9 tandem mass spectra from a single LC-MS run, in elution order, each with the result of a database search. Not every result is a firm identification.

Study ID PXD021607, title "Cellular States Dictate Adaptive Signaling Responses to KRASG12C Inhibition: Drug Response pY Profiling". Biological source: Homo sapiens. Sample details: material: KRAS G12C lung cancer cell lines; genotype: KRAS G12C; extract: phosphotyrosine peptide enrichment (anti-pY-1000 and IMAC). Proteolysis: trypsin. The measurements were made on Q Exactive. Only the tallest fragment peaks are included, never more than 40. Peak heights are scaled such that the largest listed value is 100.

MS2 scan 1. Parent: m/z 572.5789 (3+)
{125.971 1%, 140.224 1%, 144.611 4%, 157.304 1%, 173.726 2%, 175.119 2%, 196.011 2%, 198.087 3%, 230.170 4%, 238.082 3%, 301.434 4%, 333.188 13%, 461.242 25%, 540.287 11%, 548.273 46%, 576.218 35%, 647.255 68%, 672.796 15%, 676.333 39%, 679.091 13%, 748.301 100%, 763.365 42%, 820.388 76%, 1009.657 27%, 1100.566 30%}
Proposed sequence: (+229.16)-C(+57.02)ASQSGM(+15.99)TAY(+79.97)GTR isolated at M+1
Probability correct: 0.99
Could also be: n/a
Ion assignments: 748.301 y6 | 820.388 b6 | 647.255 y5 | 548.273 b3 | 763.365 b5 | 676.333 b4 | 576.218 y4 | 461.242 b2 | 333.188 y3 | 230.170 intact tag | 175.119 y1

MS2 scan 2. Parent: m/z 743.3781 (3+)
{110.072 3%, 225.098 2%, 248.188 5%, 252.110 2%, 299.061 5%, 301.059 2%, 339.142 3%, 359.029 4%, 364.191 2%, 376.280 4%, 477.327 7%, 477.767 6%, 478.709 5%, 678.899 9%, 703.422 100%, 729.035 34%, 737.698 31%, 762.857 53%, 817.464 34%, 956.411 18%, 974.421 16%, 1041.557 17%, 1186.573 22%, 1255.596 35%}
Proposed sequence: (+229.16)-ASGNY(+79.97)ATVISHNPETK(+229.16) isolated at M+1
Probability correct: 0.90
Could also be: n/a
Ion assignments: 703.422 y4 | 762.857 b12++ | 1255.596 b10-H2O | 817.464 y5 | 1186.573 b9 | 956.411 b7-H2O | 1041.557 y7 | 974.421 b7 | 477.327 y2 | 477.767 y6++ | 376.280 y1 | 339.142 internal SHN | 110.072 imm H | 252.110 internal HN | 225.098 internal SH

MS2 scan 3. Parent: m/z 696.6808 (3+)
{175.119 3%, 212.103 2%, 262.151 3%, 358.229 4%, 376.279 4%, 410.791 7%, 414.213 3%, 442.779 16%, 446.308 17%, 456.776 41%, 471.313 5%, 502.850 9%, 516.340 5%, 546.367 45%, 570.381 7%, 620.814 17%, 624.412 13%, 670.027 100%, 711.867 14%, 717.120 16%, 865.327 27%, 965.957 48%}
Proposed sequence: (+229.16)-QLVRGEPNVSY(+79.97)IC(+57.02)SR isolated at M+1
Probability correct: 0.85
Could also be: n/a
Ion assignments: 456.776 b6++ | 865.327 y6 | 570.381 b3 | 471.313 b2 | 358.229 b1 | 175.119 y1 | 262.151 y2

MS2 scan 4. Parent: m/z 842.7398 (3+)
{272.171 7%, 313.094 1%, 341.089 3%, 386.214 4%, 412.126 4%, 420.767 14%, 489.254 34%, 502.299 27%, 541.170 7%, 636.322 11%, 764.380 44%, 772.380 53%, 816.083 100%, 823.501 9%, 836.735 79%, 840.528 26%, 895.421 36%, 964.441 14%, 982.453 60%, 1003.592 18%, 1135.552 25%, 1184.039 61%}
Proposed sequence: (+229.16)-SGDFQMSPY(+79.97)AEYPK(+229.16)NPR isolated at M+1
Probability correct: 0.99
Could also be: n/a
Ion assignments: 836.735 precursor-NH3+++ | 982.453 b7 | 772.380 y10++ | 764.380 b5 | 895.421 b6 | 489.254 b3 | 502.299 y6++ | 840.528 y5 | 1003.592 y6 | 420.767 y5++ | 964.441 b7-H2O | 636.322 b4 | 823.501 y5-NH3 | 272.171 y2 | 541.170 internal PY(+79.97)AE | 412.126 internal PY(+79.97)A | 386.214 y3 | 341.089 internal PY(+79.97) | 313.094 internal PY(+79.97)-CO

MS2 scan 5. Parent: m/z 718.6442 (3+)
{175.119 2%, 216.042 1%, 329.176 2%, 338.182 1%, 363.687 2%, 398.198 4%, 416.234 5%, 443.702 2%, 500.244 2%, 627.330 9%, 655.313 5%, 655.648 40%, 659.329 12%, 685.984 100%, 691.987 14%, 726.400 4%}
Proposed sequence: (+229.16)-GEPNVSY(+79.97)IC(+57.02)S(+79.97)RYYR isolated at M+1
Probability correct: 0.65
Could also be: (+229.16)-GEPNVS(+79.97)YIC(+57.02)S(+79.97)RYYR isolated at M+1 (0.20)
Too few site-determining ions to place the modification firmly.
Ion assignments, assuming the first: 627.330 b4 | 416.234 b2 | 726.400 b5 | 443.702 y6-H3PO4++ | 500.244 y7-H3PO4++ | 329.176 y4++ | 175.119 y1 | 363.687 y5-H3PO4++ | 338.182 y2 | 216.042 imm Y(ph)

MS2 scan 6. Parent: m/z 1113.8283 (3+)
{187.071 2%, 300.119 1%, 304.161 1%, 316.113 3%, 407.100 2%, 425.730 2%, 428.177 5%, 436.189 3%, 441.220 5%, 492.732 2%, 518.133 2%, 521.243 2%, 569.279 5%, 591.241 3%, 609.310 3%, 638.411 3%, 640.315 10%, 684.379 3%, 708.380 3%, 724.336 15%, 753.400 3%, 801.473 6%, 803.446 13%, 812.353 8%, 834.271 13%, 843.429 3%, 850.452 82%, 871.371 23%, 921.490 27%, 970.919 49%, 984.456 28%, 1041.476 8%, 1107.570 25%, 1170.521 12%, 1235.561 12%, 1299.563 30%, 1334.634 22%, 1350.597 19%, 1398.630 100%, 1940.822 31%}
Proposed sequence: (+229.16)-SYEDM(+15.99)IGEEVPSDQYY(+79.97)WAPLAQHER isolated at M+1
Probability correct: 0.85
Could also be: (+229.16)-SYEDM(+15.99)IGEEVPSDQY(+79.97)YWAPLAQHER isolated at M+1 (0.10)
Too few site-determining ions to place the modification firmly.
Ion assignments, assuming the first: 1398.630 b10 | 850.452 y7 | 970.919 y15++ | 1940.822 y15 | 1299.563 b9 | 984.456 b6 | 921.490 y8 | 1107.570 y9 | 871.371 b5 | 1334.634 b10-CH4SO | 1350.597 y10 | 724.336 b4 | 834.271 internal PSDQYY(+79.97) | 1170.521 b8 | 1235.561 b9-CH4SO | 640.315 y5 | 812.353 y12-H2O++ | 1041.476 b7 | 428.177 internal PSDQ | 569.279 y4 | 441.220 y3 | 591.241 internal PSDQY | 753.400 y6 | 609.310 b3 | 316.113 internal GEE | 425.730 y7++ | 407.100 internal YY(+79.97) | 187.071 internal GE | 300.119 internal PSD | 304.161 y2

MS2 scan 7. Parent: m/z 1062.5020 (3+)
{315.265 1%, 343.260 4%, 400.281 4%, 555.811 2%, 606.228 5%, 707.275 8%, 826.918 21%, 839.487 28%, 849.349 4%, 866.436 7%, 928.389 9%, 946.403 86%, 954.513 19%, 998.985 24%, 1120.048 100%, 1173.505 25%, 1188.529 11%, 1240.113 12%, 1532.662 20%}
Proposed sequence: (+229.16)-LGPGGLDDRY(+79.97)SLVSEQLEPAATSTY(+79.97)R isolated at M+1
Probability correct: 0.85
Could also be: n/a
Ion assignments: 1120.048 b18++ | 946.403 y8 | 839.487 b7 | 1173.505 y19++ | 998.985 b16++ | 826.918 b13++ | 1532.662 y13 | 954.513 b8 | 1188.529 y10 | 928.389 y8-H2O | 707.275 y5 | 606.228 y4 | 343.260 b1 | 849.349 y7 | 400.281 b2 | 555.811 b9++ | 315.265 a1

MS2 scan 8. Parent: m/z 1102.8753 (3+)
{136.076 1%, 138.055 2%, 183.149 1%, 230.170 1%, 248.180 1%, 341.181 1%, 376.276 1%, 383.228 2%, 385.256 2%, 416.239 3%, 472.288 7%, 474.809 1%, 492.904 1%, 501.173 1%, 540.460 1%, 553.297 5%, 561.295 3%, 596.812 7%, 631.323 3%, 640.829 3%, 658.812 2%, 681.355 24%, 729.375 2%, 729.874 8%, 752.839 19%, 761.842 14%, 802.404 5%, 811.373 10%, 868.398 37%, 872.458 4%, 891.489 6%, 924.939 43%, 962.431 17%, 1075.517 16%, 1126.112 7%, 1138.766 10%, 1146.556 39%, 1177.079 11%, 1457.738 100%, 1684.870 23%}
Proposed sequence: (+229.16)-ADHQPLTEASY(+79.97)VNLPTIALC(+57.02)NTDSPLR isolated at M+1
Probability correct: 0.80
Could also be: (+229.16)-ADHQPLTEAS(+79.97)YVNLPTIALC(+57.02)NTDSPLR isolated at M+1 (0.15)
Too few site-determining ions to place the modification firmly.
Ion assignments, assuming the first: 1457.738 y13 | 924.939 b14++ | 1146.556 y10 | 868.398 b13++ | 681.355 b4 | 1684.870 y15 | 752.839 b11-H2O++ | 962.431 y8 | 1075.517 y9 | 761.842 b11++ | 811.373 b12++ | 729.874 y13++ isotope | 472.288 y4 | 596.812 b9++ | 891.489 b6 | 802.404 y7 | 553.297 b3 | 631.323 b10-H2O++ | 561.295 b8++ | 416.239 b2 | 729.375 y13++ | 385.256 y3 | 383.228 internal PTIA | 230.170 intact tag | 341.181 b4++ | 136.076 imm Y | 501.173 internal ASY(+79.97)V

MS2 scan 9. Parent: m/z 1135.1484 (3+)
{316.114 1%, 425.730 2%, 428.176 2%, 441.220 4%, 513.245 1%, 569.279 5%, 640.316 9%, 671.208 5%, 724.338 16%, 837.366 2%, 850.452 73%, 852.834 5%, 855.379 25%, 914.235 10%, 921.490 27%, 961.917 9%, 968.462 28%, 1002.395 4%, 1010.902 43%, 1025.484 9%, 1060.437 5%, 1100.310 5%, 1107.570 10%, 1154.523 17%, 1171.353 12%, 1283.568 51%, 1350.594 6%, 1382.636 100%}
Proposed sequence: (+229.16)-SYEDMIGEEVPSDQY(+79.97)Y(+79.97)WAPLAQHER isolated at M+1
Probability correct: 0.70
Could also be: (+229.16)-SYEDMIGEEVPS(+79.97)DQYY(+79.97)WAPLAQHER isolated at M+1 (0.25); (+229.16)-SYEDMIGEEVPS(+79.97)DQY(+79.97)YWAPLAQHER isolated at M+1 (0.05)
Too few site-determining ions to place the modification firmly.
Ion assignments, assuming the first: 1382.636 b10 | 850.452 y7 | 1283.568 b9 | 1010.902 y15++ | 968.462 b6 | 921.490 y8 | 855.379 b5 | 1154.523 b8 | 724.338 b4 | 1107.570 y9 | 914.235 internal PSDQY(+79.97)Y(+79.97) | 640.316 y5 | 1025.484 b7 | 1350.594 y10 | 671.208 internal PSDQY(+79.97) | 1060.437 y16++ | 569.279 y4 | 852.834 y12-NH3++ | 441.220 y3 | 1002.395 y15-NH3++ | 837.366 b5-H2O | 425.730 y7++ | 428.176 internal PSDQ | 316.114 internal GEE